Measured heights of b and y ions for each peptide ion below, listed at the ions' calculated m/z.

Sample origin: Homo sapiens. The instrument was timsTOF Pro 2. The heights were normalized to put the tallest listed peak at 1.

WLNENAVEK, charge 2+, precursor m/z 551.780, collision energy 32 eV
```
276.155/0.12 "y2"
300.171/0.11 "b2"
375.224/0.20 "y3"
414.214/0.03 "b3"
446.261/0.14 "y4"
543.256/0.11 "b4"
560.304/0.30 "y5"
657.299/0.06 "b5"
689.346/0.39 "y6"
728.336/0.20 "b6"
803.389/1.00 "y7"
916.473/0.49 "y8"
```

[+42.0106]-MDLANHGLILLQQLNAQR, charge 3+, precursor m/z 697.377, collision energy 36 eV
```
601.342/1.00 "y5"
724.308/0.15 "b6"
729.400/0.32 "y6"
857.459/0.09 "y7"
894.414/0.28 "b8"
970.543/0.16 "y8"
1007.498/0.34 "b9"
1120.582/0.30 "b10"
```

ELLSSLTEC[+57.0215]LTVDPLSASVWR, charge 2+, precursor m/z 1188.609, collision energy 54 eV
```
243.134/0.48 "b2"
361.198/0.08 "y2"
530.282/0.46 "b5"
547.299/0.38 "y4"
618.336/0.30 "y5"
643.366/0.38 "b6"
705.368/0.15 "y6"
744.414/0.54 "b7"
818.452/0.26 "y7"
873.456/0.41 "b8"
915.505/0.50 "y8"
1030.532/1.00 "y9"
1033.487/0.35 "b9"
1129.600/0.36 "y10"
1146.571/0.24 "b10"
1230.648/0.17 "y11"
1247.619/0.23 "b11"
1343.732/0.35 "y12"
1346.687/0.09 "b12"
1503.762/0.04 "y13"
1632.805/0.39 "y14"
```

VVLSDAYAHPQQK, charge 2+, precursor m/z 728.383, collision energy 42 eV
```
312.228/0.70 "b3"
500.283/1.00 "y4"
514.287/0.69 "b5"
637.342/0.58 "y5"
708.379/0.42 "y6"
748.388/0.39 "b7"
871.442/0.64 "y7"
942.479/0.47 "y8"
956.484/0.25 "b9"
1057.506/0.31 "y9"
1144.538/0.19 "y10"
1257.622/0.42 "y11"
1309.654/0.68 "b12"
```

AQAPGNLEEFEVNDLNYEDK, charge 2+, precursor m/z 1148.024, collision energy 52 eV
```
271.140/0.73 "b3"
539.257/0.73 "b6"
554.246/0.51 "y4"
668.289/0.53 "y5"
781.373/1.00 "y6"
896.400/0.41 "y7"
910.427/0.63 "b9"
1010.443/0.66 "y8"
1057.495/0.72 "b10"
1109.511/0.61 "y9"
```

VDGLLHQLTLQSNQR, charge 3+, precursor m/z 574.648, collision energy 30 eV
```
417.220/0.95 "y3"
504.252/0.39 "y4"
612.826/1.00 "y10(2+)"
632.311/0.87 "y5"
745.395/0.76 "y6"
754.421/0.58 "y13(2+)"
811.934/0.94 "y14(2+)"
846.443/0.41 "y7"
876.494/0.48 "b8"
959.527/0.56 "y8"
977.541/0.25 "b9"
1087.585/0.47 "y9"
```

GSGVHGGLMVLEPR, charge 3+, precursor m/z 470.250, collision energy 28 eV
```
272.172/0.46 "y2"
401.214/1.00 "y3"
514.298/0.76 "y4"
552.253/0.71 "b7"
613.367/0.41 "y5"
665.337/0.41 "b8"
796.377/0.17 "b9"
```

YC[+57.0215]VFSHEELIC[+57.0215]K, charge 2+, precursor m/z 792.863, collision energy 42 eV
```
307.143/0.70 "y2"
324.101/0.71 "b2"
420.228/1.00 "y3"
423.170/0.29 "b3"
533.312/0.34 "y4"
662.354/0.24 "y5"
791.397/0.15 "y6"
794.329/0.28 "b6"
923.372/0.45 "b7"
928.456/0.95 "y7"
1015.488/0.53 "y8"
1052.414/0.31 "b8"
1162.556/0.42 "y9"
1165.498/0.56 "b9"
1261.625/0.60 "y10"
```

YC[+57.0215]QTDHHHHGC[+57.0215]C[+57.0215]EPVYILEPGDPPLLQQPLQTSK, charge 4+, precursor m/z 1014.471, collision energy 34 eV
```
463.251/0.68 "y4"
465.256/0.68 "y8(2+)"
673.388/0.74 "y6"
675.393/0.79 "y12(2+)"
809.944/0.60 "y15(2+)"
874.465/0.58 "y16(2+)"
959.862/0.75 "b15(2+)"
1042.589/0.44 "y9"
1097.936/1.00 "b17(2+)"
1218.999/0.58 "b19(2+)"
```

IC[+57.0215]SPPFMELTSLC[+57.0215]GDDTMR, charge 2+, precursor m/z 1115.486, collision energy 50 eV
```
361.154/0.45 "b3"
407.207/0.40 "y3"
522.234/0.68 "y4"
694.282/0.52 "y6"
702.328/0.41 "b6"
833.368/0.36 "b7"
854.313/0.94 "y7"
967.397/0.24 "y8"
1054.429/0.47 "y9"
1075.495/0.53 "b9"
1155.477/0.75 "y10"
1268.561/1.00 "y11"
1397.604/0.54 "y12"
```

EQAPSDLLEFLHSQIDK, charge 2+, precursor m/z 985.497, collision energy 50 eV
```
590.314/0.90 "y5"
727.373/0.85 "y6"
987.526/1.00 "y8"
1116.568/0.43 "y9"
1342.737/0.40 "y11"
```